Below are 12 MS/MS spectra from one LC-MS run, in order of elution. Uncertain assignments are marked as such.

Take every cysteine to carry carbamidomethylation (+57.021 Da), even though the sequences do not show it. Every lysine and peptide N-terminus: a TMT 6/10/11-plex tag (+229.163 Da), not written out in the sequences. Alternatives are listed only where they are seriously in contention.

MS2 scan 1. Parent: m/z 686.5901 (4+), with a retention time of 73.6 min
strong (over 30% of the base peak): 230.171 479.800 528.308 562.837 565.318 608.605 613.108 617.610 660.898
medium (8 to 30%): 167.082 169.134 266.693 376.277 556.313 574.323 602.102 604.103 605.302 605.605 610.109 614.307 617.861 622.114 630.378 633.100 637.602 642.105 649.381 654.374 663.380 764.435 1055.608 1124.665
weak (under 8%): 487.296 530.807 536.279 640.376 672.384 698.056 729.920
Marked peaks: 376.28 y1; 266.69 y2(2+); 479.80 y6(2+); 536.28 b5(2+); 630.38 y3-NH3; 1124.67 y8-H3PO4; 562.84 y8-H3PO4(2+); 660.90 y10-H3PO4(2+); 487.30 b5-H3PO4(2+); 530.81 b6-H3PO4(2+); 614.31 b7-H3PO4(2+); 230.17 whole tag
Possible peptides:
1. TS[Phospho]SKESS[Phospho]PVPS[Phospho]PTLDRK (25%)
2. TSS[Phospho]KESS[Phospho]PVPS[Phospho]PTLDRK (15%)
3. T[Phospho]SSKESS[Phospho]PVPS[Phospho]PTLDRK (10%)
The doubt is over which residue is modified.

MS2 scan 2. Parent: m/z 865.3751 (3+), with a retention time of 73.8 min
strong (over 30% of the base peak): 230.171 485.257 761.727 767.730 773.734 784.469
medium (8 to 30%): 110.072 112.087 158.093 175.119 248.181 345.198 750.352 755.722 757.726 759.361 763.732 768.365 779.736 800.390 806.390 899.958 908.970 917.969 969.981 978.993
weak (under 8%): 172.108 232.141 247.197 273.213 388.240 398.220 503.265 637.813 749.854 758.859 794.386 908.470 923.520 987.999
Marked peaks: 175.12 y1; 232.14 y2; 784.47 y8; 345.20 b1; 158.09 y1-NH3; 398.22 b2-H2O; 485.26 b3-H3PO4; 388.24 a2; 110.07 Imm-H; 112.09 Imm-R-NH3; 230.17 whole tag
Possible peptides:
1. DAS[Phospho]PGRGSHS[Phospho]QSSS[Phospho]PGALTLGR (15%)
2. DAS[Phospho]PGRGS[Phospho]HSQSSS[Phospho]PGALTLGR (10%)
3. DAS[Phospho]PGRGSHSQSS[Phospho]S[Phospho]PGALTLGR (10%)
4. DAS[Phospho]PGRGSHSQS[Phospho]SS[Phospho]PGALTLGR (10%)
The doubt is over which residue is modified.

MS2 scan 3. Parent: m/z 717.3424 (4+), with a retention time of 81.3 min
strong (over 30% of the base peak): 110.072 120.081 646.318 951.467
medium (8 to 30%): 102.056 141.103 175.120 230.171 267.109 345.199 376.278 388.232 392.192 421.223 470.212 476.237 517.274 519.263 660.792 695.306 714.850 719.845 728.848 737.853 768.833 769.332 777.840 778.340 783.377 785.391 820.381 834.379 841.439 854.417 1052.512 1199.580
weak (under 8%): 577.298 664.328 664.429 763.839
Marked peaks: 175.12 y1; 388.23 y3; 517.27 y4; 646.32 y5; 783.38 y6; 392.19 y6(2+); 854.42 y7; 951.47 y8; 476.24 y8(2+); 1052.51 y9; 1199.58 y10; 345.20 b1; 470.21 b6(2+); 777.84 b12(2+); 834.38 b13(2+); 841.44 b6-H3PO4; 421.22 b6-H3PO4(2+); 577.30 b9-H3PO4(2+); 660.79 b10-H2O(2+); 664.33 b11-H3PO4(2+); 728.85 b12-H3PO4(2+); 768.83 b12-H2O(2+); 769.33 b12-NH3(2+); 785.39 b13-H3PO4(2+); 267.11 int(HE); 102.06 Imm-E; 110.07 Imm-H; 120.08 Imm-F; 230.17 whole tag; 778.34 b12(2+) M+1
Possible peptides:
1. N[Deamidated]S[Phospho]SPRSPTNSSEIFTPAHEENVR (90%)
Matched intensity: 85% | Source protein: Mapk-regulated corepressor-interacting protein 1 (Mcrip1, Q3UGS4) | Residues whose order the peaks leave open: S2-S6, P7-E12, N21-V22

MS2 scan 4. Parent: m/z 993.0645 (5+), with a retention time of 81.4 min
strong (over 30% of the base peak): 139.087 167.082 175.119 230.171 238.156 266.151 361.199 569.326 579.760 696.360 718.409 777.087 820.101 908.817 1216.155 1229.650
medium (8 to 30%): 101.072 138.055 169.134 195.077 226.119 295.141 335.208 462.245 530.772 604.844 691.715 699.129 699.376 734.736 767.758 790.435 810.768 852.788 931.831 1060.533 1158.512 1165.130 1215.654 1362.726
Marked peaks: 175.12 y1; 361.20 y2; 462.25 y3; 696.36 y5; 1158.51 y9; 579.76 y9(2+); 569.33 b7(2+); 604.84 b8(2+); 718.41 b10(2+); 691.72 b16(3+); 1165.13 b18(2+); 777.09 b18(3+); 1229.65 b19(2+); 820.10 b19(3+); 1060.53 y9-H3PO4; 530.77 y9-H3PO4(2+); 226.12 int(QP); 101.07 Imm-Q; 230.17 whole tag
Possible peptides:
1. KGPGSHDAVQPRPSAEQQEPVS[Phospho]PVVS[Phospho]PQQS[Phospho]PPTS[Phospho]PHTWR (75%)
2. KGPGSHDAVQPRPSAEQQEPVS[Phospho]PVVS[Phospho]PQQS[Phospho]PPT[Phospho]SPHTWR (10%)
The doubt is over which residue is modified.
Source protein: RalBP1-associated Eps domain-containing protein 1 (Reps1, O54916)

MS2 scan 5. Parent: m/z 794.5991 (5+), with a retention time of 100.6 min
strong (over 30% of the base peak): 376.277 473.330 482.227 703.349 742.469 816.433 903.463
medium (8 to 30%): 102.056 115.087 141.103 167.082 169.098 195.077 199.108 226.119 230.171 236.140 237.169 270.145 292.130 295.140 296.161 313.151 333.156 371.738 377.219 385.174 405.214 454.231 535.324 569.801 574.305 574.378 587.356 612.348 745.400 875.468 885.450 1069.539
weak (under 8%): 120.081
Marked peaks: 376.28 y1; 473.33 y2; 237.17 y2(2+); 574.38 y3; 742.47 y5; 371.74 y5(2+); 612.35 y10(2+); 574.31 b3; 703.35 b4; 816.43 b5; 903.46 b6; 885.45 b6-H2O; 1069.54 b8-H3PO4; 875.47 a6; 141.10 int(PA-CO); 169.10 int(PA); 199.11 int(TP); 226.12 int(PQ); 270.15 int(PAT); 295.14 int(PQS-H2O); 296.16 int(PPT); 313.15 int(PQS); 385.17 int(PTGE); 482.23 int(PPTGE); 535.32 int(PPLLN); 102.06 Imm-E; 230.17 whole tag
Possible peptides:
1. SQEELSPS[Phospho]PPLLNPSTPQSTESQPPTGEPATPK selected as M+2 (75%)
2. SQEELSPSPPLLNPST[Phospho]PQSTESQPPTGEPATPK selected as M+2 (5%)
The doubt is over which residue is modified.

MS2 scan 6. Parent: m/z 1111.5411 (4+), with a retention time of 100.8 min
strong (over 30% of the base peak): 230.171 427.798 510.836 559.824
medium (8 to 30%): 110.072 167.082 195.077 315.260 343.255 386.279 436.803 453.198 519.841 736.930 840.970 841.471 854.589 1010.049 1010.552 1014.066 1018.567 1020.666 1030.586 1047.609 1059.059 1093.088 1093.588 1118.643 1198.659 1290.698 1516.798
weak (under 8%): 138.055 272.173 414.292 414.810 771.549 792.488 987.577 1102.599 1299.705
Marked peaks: 272.17 y2; 792.49 y7; 1047.61 y10; 1118.64 y11; 559.82 y11(2+); 840.97 y16(2+); 343.26 b1; 414.29 b2; 771.55 b3; 386.28 b3(2+); 1030.59 y10-NH3; 1010.05 y20-H3PO4(2+); 854.59 b4-H3PO4; 427.80 b4-H3PO4(2+); 519.84 b6-H3PO4(2+); 315.26 a1; 453.20 int(PPEE); 110.07 Imm-H; 230.17 whole tag; 841.47 y16(2+) M+1; 1010.55 y20-H3PO4(2+) M+1
Possible peptides:
1. IAKT[Phospho]PSPPEEPS[Phospho]PLPS[Phospho]PTAS[Phospho]PNHTLAPASPAPVRPR (30%)
2. IAKTPS[Phospho]PPEEPS[Phospho]PLPS[Phospho]PTAS[Phospho]PNHTLAPASPAPVRPR (30%)
3. IAKT[Phospho]PS[Phospho]PPEEPSPLPS[Phospho]PTAS[Phospho]PNHTLAPASPAPVRPR (10%)
The doubt is over which residue is modified.

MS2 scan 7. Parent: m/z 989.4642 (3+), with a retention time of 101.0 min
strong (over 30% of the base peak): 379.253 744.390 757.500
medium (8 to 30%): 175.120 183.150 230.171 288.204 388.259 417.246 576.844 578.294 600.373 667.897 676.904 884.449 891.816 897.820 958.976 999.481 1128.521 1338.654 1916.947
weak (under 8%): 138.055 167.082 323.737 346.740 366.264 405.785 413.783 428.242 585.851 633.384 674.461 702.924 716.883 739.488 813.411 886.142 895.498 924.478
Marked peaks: 175.12 y1; 288.20 y2; 417.25 y3; 744.39 y6; 674.46 b2; 428.24 b3(2+); 813.41 y7-H3PO4; 884.45 y8-H3PO4; 999.48 y9-H3PO4; 1128.52 y10-H3PO4; 1338.65 y12-H3PO4; 757.50 b3-H3PO4; 379.25 b3-H3PO4(2+); 576.84 b7-H3PO4(2+); 633.38 b8-H3PO4(2+); 716.88 b9-H3PO4(2+); 230.17 whole tag
Possible peptides:
1. SKT[Phospho]PPSNLS[Phospho]PIEDAS[Phospho]PTEELR (95%)
Matched intensity: 65% | Source protein: Protein bassoon (Bsn, O88737) | Residues whose order the peaks leave open: S1-K2, P4-S15, P16-E18

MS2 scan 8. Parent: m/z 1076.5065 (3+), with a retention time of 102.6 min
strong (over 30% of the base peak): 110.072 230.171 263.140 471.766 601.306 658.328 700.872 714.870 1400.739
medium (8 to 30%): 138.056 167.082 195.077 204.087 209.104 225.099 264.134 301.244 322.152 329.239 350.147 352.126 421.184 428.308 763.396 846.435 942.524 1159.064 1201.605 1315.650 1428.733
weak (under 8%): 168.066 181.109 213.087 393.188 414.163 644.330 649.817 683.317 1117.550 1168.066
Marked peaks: 263.14 y2; 683.32 y6; 329.24 b1; 428.31 b2; 942.52 b7; 471.77 b7(2+); 1201.61 b10; 601.31 b10(2+); 1315.65 b11; 658.33 b11(2+); 1428.73 b12; 714.87 b12(2+); 763.40 b13(2+); 649.82 b11-NH3(2+); 846.44 b15-H2O(2+); 301.24 a1; 1400.74 a12; 181.11 int(HA-CO); 209.10 int(HA); 213.09 int(PD); 350.15 int(PDH); 414.16 int(PGSGD); 421.18 int(PDHA); 110.07 Imm-H; 230.17 whole tag
Possible peptides:
1. VVGGREN[Deamidated]GSDNLPPSPGSGDQT[Phospho]LPDHAPF (85%)
Matched intensity: 77% | Source protein: Tumor protein D54 (Tpd52l2, Q9CYZ2) | Residues whose order the peaks leave open: G3-N7, G8-D10, P14-L23, P24-A27, P28-F29

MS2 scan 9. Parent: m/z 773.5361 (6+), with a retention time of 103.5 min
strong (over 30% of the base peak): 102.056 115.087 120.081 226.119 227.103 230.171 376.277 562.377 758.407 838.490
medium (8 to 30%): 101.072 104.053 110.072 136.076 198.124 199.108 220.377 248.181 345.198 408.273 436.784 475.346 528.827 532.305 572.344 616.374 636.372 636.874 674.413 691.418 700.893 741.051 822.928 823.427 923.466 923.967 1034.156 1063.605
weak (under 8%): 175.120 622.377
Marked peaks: 376.28 y1; 475.35 y2; 562.38 y3; 691.42 y4; 838.49 y5; 1063.61 y7; 532.31 y7(2+); 345.20 b1; 408.27 b3(2+); 436.78 b4(2+); 528.83 b6(2+); 572.34 b7(2+); 636.37 b8(2+); 700.89 b9(2+); 758.41 b10(2+); 822.93 b11(2+); 923.47 b14(2+); 198.12 int(PQ-CO); 199.11 int(TP); 226.12 int(PQ); 227.10 int(PE); 101.07 Imm-Q; 102.06 Imm-E; 104.05 Imm-M; 120.08 Imm-F; 230.17 whole tag; 636.87 b8(2+) M+1; 823.43 b11(2+) M+1; 923.97 b14(2+) M+1
Possible peptides:
1. DLKGPSSQEDESGGLEDS[Phospho]PDRGACSTPEMPQFESVK selected as M+2 (40%)
2. DLKGPSSQEDESGGLEDSPDRGACST[Phospho]PEMPQFESVK selected as M+2 (35%)
3. DLKGPSSQEDESGGLEDSPDRGACS[Phospho]TPEMPQFESVK selected as M+2 (10%)
The doubt is over which residue is modified.
Source protein: Band 4.1-like protein 1 (Epb41l1, Q9Z2H5)

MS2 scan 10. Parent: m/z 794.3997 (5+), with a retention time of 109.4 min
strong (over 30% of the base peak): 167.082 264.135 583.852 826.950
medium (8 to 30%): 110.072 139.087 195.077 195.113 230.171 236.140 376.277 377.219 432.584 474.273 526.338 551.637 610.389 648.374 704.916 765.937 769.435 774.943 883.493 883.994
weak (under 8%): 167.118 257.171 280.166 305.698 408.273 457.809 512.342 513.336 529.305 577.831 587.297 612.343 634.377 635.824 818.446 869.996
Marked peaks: 376.28 y1; 513.34 y2; 257.17 y2(2+); 610.39 y3; 305.70 y3(2+); 587.30 y8(2+); 635.82 y9(2+); 408.27 b3(2+); 457.81 b4(2+); 526.34 b5(2+); 583.85 b6(2+); 648.37 b7(2+); 432.58 b7(3+); 704.92 b8(2+); 769.44 b9(2+); 826.95 b10(2+); 551.64 b10(3+); 883.49 b11(2+); 167.12 int(PP-CO); 195.11 int(PP); 110.07 Imm-H; 230.17 whole tag; 883.99 b11(2+) M+1
Possible peptides:
1. VKEVHDELEDLPS[Phospho]PPPPLS[Phospho]PPPTTS[Phospho]PHK (75%)
2. VKEVHDELEDLPS[Phospho]PPPPLS[Phospho]PPPTT[Phospho]SPHK (10%)
3. VKEVHDELEDLPS[Phospho]PPPPLS[Phospho]PPPT[Phospho]TSPHK (10%)
The doubt is over which residue is modified.
Source protein: Gephyrin (Gphn, Q8BUV3)

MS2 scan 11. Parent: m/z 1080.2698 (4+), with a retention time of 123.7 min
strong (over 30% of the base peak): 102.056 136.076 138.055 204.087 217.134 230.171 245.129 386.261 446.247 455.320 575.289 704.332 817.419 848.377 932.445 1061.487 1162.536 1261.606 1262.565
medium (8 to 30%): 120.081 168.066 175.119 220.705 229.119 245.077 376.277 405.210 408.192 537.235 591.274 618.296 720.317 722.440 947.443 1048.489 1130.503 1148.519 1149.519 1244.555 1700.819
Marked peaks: 175.12 y1; 405.21 y3; 591.27 y5; 720.32 y6; 848.38 y7; 947.44 y8; 1048.49 y9; 1162.54 y10; 1261.61 y11; 446.25 b2; 575.29 b3; 704.33 b4; 817.42 b5; 932.45 b6; 1061.49 b7; 1148.52 b8; 1262.57 b9; 1130.50 b8-H2O; 1244.56 b9-H2O; 217.13 int(PF-CO); 229.12 int(LD); 245.08 int(DE); 245.13 int(PF); 408.19 int(PFY); 455.32 int(PK); 537.24 int(PFYE); 102.06 Imm-E; 120.08 Imm-F; 136.08 Imm-Y; 230.17 whole tag; 1149.52 b8 M+1
Possible peptides:
1. SEEELDESNPFYEPKPTS[Phospho]PNNLVNTVQEGETER selected as M+1 (75%)
2. SEEELDESNPFYEPKPT[Phospho]SPNNLVNTVQEGETER selected as M+1 (15%)
The doubt is over which residue is modified.
Source protein: EH domain-binding protein 1 (Ehbp1, Q69ZW3)

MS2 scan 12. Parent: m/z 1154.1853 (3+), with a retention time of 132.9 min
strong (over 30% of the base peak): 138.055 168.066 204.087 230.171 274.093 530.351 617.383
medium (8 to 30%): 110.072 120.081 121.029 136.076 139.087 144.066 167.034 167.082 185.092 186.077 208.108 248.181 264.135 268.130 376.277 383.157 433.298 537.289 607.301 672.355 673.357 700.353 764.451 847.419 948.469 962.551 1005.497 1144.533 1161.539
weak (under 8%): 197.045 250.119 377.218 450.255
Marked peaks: 376.28 y1; 433.30 y2; 530.35 y3; 617.38 y4; 764.45 y5; 962.55 y7; 450.26 b2; 537.29 b3; 700.35 b4; 847.42 b5; 948.47 b6; 1005.50 b7; 1161.54 b9-H3PO4; 672.36 a4; 167.08 int(PS-H2O); 185.09 int(PS); 120.08 Imm-F; 136.08 Imm-Y; 230.17 whole tag
Possible peptides:
1. GYSYFTGSS[Phospho]PPLS[Phospho]PSTPSES[Phospho]PTFSPGK (50%)
2. GYSYFTGSS[Phospho]PPLS[Phospho]PST[Phospho]PSESPTFSPGK (15%)
3. GYSYFTGS[Phospho]SPPLS[Phospho]PSTPSES[Phospho]PTFSPGK (10%)
4. GYSYFTGSS[Phospho]PPLS[Phospho]PSTPS[Phospho]ESPTFSPGK (5%)
The doubt is over which residue is modified.
Source protein: Protein bassoon (Bsn, O88737)

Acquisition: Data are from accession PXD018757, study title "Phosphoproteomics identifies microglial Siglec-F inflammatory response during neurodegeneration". The sample is from Mus musculus. The sample: method: TMT labelled, phosphopeptide enrichment, LC-MS/MS. Protease used: trypsin. How were the ions fragmented? By HCD.